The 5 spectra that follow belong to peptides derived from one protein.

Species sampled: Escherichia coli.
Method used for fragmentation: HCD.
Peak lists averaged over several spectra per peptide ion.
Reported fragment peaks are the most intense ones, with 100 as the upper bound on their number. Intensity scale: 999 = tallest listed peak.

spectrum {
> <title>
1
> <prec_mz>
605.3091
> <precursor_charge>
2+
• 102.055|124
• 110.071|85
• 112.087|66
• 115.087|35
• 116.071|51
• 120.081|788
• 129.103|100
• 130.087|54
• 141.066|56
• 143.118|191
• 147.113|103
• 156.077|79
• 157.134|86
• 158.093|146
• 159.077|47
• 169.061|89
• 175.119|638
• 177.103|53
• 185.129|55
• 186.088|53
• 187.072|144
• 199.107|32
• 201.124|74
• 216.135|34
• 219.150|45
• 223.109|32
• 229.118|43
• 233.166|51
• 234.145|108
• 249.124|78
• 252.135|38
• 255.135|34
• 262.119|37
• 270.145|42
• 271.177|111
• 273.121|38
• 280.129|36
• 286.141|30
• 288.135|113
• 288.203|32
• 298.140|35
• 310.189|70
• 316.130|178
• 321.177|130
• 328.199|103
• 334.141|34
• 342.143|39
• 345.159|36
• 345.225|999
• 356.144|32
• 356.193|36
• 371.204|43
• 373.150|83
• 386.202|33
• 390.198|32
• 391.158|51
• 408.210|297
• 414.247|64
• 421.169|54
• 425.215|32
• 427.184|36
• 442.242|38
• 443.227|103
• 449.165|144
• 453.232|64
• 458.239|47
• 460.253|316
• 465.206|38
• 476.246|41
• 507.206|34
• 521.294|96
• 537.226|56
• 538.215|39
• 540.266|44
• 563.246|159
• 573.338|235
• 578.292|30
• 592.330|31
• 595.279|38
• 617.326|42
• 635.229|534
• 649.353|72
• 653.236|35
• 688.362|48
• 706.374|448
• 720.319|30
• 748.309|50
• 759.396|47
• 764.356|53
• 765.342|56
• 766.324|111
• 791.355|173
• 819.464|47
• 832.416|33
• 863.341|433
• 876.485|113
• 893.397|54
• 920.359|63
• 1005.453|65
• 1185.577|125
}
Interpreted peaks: a1 102.055; F immonium 120.081; y1-H2O 129.103; y1-NH3 130.087; y1 147.113; a2 159.077; b2-H2O 169.061; int GGA 186.088; b2 187.072; y2-H2O 216.135; y2 234.145; int GFG 262.119; b3-H2O 316.130; y3 321.177; b3 334.141; b4-H2O 373.150; y4-H2O 390.198; b4 391.158; y4 408.210; y5 521.294; y6 592.330; y7 649.353; y8-H2O 688.362; y8 706.374; y9 819.464; y10 876.485
Best candidate: EGFGIGGAISSSK (99%)

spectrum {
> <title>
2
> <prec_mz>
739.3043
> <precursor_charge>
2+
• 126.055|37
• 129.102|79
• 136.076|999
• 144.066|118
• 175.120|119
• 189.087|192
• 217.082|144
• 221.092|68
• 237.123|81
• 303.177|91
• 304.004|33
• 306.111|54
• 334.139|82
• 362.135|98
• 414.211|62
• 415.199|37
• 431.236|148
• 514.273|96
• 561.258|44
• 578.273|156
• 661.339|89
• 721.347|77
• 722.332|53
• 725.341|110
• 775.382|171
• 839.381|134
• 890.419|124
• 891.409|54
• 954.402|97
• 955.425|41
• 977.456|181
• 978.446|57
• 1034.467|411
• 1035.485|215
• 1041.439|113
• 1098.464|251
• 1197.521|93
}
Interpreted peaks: Y immonium 136.076; y1 175.120; a2 189.087; b2 217.082; int YG 221.092; y2 303.177; b3-H2O 362.135; y3-NH3 414.211; y3 431.236; y4-CH4SO 514.273; y4 578.273; y5-CH4SO 661.339; y5 725.341; y6-CH4SO 775.382; y6 839.381; y7-CH4SO 890.419; y7-CH4SO M+1 891.409; y7 954.402; y8-CH4SO 977.456; y8-CH4SO M+1 978.446; y9-CH4SO 1034.467; y9-CH4SO M+1 1035.485; y8 1041.439; y9 1098.464; y10-CH4SO 1197.521
Best candidate: DTYGSDNFM(ox)QQR (99%)

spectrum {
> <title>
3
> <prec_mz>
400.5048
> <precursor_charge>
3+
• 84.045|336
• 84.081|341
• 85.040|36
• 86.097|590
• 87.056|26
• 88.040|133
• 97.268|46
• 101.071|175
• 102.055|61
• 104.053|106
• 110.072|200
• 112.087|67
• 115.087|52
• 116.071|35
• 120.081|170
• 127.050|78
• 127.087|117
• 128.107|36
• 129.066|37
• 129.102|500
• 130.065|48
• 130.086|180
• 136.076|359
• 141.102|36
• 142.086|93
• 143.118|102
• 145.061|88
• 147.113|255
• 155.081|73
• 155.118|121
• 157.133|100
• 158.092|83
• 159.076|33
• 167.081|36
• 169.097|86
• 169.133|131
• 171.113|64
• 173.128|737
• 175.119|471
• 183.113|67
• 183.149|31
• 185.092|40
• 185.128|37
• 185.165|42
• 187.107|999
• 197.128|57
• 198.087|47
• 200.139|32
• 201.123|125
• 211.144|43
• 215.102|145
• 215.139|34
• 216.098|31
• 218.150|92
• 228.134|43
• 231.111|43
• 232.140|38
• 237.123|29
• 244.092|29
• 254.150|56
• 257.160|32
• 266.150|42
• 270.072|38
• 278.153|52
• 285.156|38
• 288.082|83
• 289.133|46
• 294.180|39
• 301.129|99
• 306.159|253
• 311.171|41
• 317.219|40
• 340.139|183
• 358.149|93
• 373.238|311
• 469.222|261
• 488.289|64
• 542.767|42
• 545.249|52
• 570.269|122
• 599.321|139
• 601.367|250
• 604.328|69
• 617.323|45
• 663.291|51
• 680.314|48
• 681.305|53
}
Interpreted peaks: Q-NH3 immonium 84.045; a1 88.040; Q immonium 101.071; M immonium 104.053; R-NH3 immonium 112.087; Y immonium 136.076; y1-NH3 158.092; y1 175.119; a2 187.107; b2 215.102; int DGD 288.082; y2-NH3 289.133; y2 306.159; y3 469.222; y4 570.269; y5-H2O 680.314; y5-NH3 681.305
Best candidate: DVDGDQTYMR (99%)

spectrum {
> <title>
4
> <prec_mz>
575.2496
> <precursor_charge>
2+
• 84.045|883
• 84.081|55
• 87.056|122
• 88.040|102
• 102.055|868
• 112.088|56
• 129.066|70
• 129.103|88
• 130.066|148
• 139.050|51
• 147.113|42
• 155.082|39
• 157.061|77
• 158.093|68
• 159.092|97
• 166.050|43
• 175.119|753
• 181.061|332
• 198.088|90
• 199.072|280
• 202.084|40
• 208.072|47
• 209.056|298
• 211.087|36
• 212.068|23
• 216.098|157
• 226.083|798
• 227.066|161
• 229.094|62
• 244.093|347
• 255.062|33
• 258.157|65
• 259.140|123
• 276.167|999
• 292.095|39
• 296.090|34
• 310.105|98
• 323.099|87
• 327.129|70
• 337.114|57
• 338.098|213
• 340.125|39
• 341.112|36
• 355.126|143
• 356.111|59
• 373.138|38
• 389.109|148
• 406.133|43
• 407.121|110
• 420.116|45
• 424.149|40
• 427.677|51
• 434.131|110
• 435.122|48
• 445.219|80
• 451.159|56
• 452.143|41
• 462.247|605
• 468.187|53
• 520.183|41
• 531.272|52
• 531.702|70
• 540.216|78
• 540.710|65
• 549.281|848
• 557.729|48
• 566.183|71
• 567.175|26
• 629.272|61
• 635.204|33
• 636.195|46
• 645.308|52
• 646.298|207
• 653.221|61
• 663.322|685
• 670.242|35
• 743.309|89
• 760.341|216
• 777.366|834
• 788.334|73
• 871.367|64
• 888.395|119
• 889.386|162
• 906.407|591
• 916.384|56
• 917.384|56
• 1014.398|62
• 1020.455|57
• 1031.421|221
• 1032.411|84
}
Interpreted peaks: E-H2O immonium 84.045; N immonium 87.056; a1 102.055; R-NH3 immonium 112.088; y1-NH3 158.093; W immonium 159.092; y1 175.119; int NS 202.084; a2 216.098; b2-H2O 226.083; b2-NH3 227.066; int NN 229.094; b2 244.093; y2-H2O 258.157; y2-NH3 259.140; y2 276.167; b3-H2O 355.126; b3-NH3 356.111; b3 373.138; y3-NH3 445.219; y3 462.247; y4-H2O 531.272; y4 549.281; y5-H2O 645.308; y5-NH3 646.298; y5 663.322; b6-H2O 670.242; y6-NH3 760.341; y6 777.366; y7-H2O 888.395; y7-NH3 889.386; y7 906.407; y8 1020.455
Best candidate: ENENNSWTR (99%)

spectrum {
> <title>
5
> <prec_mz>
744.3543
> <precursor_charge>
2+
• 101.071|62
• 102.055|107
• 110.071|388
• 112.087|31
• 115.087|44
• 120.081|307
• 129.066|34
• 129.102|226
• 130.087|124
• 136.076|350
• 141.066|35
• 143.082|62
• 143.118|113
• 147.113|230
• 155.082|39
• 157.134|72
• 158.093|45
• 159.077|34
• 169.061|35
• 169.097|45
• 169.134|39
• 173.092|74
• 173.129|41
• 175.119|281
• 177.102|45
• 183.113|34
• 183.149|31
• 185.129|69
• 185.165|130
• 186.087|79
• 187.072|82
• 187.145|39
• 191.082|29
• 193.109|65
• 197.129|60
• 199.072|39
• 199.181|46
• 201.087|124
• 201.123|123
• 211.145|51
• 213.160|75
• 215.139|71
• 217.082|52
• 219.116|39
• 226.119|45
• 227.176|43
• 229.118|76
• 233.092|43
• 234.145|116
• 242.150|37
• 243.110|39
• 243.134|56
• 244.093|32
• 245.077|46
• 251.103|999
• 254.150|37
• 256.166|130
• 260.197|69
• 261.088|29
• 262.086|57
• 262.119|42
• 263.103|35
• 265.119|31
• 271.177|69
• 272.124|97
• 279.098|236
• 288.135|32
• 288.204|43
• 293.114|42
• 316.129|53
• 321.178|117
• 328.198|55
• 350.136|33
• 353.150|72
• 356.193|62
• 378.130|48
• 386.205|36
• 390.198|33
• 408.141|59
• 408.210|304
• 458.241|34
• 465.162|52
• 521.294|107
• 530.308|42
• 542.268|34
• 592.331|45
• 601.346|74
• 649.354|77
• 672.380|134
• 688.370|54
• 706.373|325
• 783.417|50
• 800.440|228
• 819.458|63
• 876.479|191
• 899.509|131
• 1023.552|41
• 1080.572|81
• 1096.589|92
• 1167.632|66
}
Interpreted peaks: int GA-CO 101.071; E immonium 102.055; F immonium 120.081; int GA 129.066; y1-H2O 129.102; y1-NH3 130.087; Y immonium 136.076; y1 147.113; int AI-CO 157.134; int EG-CO 159.077; int EG-H2O 169.061; int IS-CO 173.129; int IS-H2O 183.113; int AI 185.129; int GGA 186.087; int EG 187.072; int IS 201.123; y2 234.145; int GAI 242.150; a2 251.103; b2-H2O 261.088; int GFG 262.119; int YE-CO 265.119; b2 279.098; int YE 293.114; y3 321.178; int YEG 350.136; y4-H2O 390.198; b3 408.141; y4 408.210; b4 465.162; y5 521.294; y6 592.331; y7 649.354; y8-H2O 688.370; y8 706.373; y9 819.458; y10 876.479; y11 1023.552; y12 1080.572
Best candidate: DYEGFGIGGAISSSK (99%)

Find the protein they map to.
Outer membrane porin C (ompC, P06996).

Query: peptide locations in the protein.
DVDGDQTYMR (49-58), ENENNSWTR (87-95), DTYGSDNFMQQR (134-145), DYEGFGIGGAISSSK (208-222), EGFGIGGAISSSK (210-222).

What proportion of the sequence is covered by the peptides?
46 of its 367 residues (13%).